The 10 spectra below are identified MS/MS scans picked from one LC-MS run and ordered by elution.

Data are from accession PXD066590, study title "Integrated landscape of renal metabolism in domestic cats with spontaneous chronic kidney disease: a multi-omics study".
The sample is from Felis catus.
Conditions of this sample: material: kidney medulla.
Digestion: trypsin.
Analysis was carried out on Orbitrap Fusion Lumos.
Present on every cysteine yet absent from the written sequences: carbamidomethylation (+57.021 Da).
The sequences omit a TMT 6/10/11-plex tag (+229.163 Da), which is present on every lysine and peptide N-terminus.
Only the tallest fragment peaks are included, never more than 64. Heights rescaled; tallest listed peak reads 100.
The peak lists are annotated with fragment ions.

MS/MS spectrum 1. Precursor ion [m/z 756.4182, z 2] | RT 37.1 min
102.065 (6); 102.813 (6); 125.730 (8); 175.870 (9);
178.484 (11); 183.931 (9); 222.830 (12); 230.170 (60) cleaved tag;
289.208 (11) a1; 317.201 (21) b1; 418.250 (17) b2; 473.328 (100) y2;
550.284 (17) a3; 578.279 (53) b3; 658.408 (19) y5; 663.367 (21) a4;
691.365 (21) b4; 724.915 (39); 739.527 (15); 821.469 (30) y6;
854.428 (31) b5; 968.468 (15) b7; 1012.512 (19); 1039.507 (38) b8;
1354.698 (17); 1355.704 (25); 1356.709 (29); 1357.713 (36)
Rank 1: STCIYGGAPK
Estimated probability: 0.99

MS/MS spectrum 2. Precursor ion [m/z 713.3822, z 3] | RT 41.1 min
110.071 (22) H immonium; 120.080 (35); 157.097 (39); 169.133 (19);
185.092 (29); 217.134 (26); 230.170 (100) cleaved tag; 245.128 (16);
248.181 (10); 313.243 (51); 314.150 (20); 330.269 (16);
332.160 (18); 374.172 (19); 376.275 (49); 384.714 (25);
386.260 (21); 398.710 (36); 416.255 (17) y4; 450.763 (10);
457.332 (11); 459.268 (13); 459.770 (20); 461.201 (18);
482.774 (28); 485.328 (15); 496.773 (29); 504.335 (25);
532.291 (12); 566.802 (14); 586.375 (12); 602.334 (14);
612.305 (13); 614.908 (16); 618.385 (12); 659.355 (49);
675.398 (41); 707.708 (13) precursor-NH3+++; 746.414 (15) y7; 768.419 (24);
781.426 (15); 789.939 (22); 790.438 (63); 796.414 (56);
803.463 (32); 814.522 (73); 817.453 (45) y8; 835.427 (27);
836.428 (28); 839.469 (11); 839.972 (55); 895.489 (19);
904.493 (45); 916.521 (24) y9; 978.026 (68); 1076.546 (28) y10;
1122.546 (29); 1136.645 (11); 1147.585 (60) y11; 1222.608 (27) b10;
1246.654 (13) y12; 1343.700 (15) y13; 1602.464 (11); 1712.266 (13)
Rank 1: SIGNGHPVACVATTQAVAR
Estimated probability: 0.90
Taxon: Felis catus

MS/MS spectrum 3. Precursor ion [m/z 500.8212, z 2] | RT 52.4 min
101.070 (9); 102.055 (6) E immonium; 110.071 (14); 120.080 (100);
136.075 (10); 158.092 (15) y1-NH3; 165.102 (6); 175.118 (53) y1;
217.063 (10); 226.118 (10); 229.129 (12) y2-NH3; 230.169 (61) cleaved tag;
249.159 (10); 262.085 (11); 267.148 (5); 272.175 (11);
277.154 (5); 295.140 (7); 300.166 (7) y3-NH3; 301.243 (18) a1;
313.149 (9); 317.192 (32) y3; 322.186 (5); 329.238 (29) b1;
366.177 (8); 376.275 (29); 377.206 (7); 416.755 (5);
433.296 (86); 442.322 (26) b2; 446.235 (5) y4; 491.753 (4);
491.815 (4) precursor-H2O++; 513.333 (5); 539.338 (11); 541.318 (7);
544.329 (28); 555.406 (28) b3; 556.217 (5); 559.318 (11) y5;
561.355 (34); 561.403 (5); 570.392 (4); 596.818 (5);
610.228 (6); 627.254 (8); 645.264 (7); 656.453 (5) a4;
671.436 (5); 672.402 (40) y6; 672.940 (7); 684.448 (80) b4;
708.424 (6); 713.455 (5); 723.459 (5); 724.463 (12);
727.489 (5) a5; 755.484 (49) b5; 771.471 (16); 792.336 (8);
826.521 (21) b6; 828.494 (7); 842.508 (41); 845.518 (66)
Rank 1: VLLEAAR
Estimated probability: 0.99
Taxon: Felis catus

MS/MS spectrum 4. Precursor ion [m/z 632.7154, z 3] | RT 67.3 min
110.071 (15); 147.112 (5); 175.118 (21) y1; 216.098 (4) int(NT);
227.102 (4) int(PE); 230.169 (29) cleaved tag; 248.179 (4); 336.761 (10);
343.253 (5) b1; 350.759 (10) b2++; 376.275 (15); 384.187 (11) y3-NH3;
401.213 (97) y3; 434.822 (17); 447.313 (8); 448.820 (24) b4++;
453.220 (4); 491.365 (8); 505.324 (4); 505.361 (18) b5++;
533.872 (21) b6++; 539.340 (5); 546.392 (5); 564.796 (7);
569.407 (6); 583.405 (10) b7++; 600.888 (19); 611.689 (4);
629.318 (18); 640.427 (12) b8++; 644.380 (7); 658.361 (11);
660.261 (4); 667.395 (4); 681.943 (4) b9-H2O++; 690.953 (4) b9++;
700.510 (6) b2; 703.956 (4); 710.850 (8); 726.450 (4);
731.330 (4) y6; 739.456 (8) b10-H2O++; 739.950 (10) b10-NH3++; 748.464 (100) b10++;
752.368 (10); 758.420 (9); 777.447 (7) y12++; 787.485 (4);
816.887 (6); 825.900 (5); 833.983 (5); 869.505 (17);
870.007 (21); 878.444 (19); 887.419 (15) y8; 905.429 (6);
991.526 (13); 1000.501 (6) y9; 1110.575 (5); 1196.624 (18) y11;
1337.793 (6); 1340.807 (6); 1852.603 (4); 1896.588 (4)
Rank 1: LKPVIGVNTDPER
Estimated probability: 0.99
Taxon: Felis catus

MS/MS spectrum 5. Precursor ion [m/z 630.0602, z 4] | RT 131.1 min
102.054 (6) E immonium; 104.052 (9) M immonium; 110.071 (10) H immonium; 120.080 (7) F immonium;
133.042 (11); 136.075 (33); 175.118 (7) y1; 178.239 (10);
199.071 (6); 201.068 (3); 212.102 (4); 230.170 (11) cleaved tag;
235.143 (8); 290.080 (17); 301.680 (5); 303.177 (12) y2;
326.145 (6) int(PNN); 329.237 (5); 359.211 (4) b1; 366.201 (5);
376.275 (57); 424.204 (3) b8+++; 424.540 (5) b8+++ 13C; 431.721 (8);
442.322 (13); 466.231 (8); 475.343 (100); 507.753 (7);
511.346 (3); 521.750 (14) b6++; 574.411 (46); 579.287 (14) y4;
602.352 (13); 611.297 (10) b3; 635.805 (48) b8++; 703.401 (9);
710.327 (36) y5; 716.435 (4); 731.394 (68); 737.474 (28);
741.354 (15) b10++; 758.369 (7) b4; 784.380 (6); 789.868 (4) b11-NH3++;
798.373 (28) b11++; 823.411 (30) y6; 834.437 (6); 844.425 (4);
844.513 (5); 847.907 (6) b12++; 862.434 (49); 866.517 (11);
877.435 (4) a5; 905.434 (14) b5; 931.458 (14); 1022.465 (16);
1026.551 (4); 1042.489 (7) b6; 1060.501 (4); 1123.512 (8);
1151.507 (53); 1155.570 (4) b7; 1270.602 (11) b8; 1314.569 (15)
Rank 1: EHDFFHLDPNNVIMFEQR
Estimated probability: 0.99
Taxon: Felis catus

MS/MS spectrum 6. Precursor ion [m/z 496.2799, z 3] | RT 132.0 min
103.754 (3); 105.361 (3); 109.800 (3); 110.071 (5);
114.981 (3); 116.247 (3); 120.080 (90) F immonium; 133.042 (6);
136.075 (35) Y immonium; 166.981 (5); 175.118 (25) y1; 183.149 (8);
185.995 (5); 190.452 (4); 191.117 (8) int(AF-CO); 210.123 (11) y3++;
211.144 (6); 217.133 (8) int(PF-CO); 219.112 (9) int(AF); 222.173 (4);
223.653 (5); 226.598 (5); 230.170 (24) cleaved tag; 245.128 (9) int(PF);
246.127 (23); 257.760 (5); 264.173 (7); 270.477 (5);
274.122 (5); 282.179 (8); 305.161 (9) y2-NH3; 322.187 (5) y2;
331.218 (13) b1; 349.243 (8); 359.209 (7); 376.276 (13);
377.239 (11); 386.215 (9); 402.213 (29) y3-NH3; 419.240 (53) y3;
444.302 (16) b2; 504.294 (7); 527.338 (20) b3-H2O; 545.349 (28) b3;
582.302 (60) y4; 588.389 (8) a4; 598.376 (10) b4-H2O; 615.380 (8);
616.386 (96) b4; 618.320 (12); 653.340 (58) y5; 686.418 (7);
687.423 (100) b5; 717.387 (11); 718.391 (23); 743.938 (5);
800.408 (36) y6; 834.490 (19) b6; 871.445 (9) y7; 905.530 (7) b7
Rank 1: TITAAFAYPFR
Estimated probability: 0.99
Taxon: Felis catus

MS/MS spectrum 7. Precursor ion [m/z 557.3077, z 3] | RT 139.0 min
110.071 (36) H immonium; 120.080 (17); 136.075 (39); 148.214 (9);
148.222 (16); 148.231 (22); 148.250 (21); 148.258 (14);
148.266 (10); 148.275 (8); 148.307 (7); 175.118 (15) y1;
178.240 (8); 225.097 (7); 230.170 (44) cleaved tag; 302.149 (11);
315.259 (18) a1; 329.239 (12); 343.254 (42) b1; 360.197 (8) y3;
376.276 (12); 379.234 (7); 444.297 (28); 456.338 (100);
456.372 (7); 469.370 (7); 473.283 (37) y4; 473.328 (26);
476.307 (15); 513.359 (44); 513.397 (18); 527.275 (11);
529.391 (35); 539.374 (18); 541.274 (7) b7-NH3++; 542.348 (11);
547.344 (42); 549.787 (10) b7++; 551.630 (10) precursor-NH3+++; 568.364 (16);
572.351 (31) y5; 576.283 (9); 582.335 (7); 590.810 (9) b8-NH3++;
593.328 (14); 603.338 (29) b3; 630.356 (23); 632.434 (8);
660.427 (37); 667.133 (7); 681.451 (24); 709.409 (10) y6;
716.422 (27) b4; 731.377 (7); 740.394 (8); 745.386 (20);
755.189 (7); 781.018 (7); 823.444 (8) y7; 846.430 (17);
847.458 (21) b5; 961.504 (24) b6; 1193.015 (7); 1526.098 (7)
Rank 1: LMEIMNHVLGQR
Estimated probability: 0.99
Taxon: Felis catus

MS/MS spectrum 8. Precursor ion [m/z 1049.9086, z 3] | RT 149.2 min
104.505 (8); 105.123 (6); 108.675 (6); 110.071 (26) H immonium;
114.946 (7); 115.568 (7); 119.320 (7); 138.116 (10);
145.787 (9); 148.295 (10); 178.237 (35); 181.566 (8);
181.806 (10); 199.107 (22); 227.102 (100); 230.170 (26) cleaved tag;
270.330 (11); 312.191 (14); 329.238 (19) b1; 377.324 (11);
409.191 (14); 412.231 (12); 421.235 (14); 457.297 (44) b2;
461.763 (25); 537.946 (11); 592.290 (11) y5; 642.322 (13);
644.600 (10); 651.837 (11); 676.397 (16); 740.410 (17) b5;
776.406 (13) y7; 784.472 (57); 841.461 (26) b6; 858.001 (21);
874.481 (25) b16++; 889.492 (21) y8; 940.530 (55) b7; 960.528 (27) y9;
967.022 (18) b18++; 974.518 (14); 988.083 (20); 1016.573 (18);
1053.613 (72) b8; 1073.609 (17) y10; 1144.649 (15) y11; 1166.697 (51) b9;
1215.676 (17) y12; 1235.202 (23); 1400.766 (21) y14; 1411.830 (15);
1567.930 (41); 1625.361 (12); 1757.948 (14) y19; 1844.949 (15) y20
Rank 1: VQPGETVLIHSGSGGVGQAAIAIALSLGCR
Estimated probability: 0.99
Taxon: Felis catus

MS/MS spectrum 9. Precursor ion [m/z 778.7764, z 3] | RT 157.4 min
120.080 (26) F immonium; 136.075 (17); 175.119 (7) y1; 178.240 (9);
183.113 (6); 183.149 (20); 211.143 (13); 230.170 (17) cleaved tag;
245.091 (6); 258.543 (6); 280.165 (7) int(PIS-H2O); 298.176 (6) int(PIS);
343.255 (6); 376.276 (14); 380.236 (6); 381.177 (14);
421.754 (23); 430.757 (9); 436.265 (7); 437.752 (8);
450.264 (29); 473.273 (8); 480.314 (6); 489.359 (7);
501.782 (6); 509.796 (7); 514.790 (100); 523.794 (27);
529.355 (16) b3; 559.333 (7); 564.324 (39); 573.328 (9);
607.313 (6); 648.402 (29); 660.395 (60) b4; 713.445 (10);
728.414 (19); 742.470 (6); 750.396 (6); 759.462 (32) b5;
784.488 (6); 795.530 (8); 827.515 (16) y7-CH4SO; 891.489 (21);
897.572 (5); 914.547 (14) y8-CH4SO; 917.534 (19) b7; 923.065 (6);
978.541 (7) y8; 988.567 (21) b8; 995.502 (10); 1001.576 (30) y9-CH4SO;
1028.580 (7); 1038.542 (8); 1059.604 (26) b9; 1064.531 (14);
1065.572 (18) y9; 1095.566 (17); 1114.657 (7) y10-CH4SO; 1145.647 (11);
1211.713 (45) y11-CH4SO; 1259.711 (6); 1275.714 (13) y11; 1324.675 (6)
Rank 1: VSLMVTGAAPISSPVLM[Oxidation]FLR
Estimated probability: 0.90
Taxon: Felis catus

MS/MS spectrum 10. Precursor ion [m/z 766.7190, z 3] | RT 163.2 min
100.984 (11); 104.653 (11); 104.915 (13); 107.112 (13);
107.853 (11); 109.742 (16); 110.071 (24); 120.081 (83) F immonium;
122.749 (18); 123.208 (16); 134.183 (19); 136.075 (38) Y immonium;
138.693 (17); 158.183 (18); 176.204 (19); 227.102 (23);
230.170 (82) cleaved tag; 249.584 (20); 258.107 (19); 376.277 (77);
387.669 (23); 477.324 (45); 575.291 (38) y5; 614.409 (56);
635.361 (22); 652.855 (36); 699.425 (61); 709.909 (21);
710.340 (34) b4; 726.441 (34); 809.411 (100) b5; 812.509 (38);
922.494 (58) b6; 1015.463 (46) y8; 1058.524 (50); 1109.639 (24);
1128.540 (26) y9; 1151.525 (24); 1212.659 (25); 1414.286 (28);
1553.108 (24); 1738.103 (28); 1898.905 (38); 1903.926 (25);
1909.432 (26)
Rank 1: FMDSVIFTLYNYASNQR
Estimated probability: 0.90
Taxon: Felis catus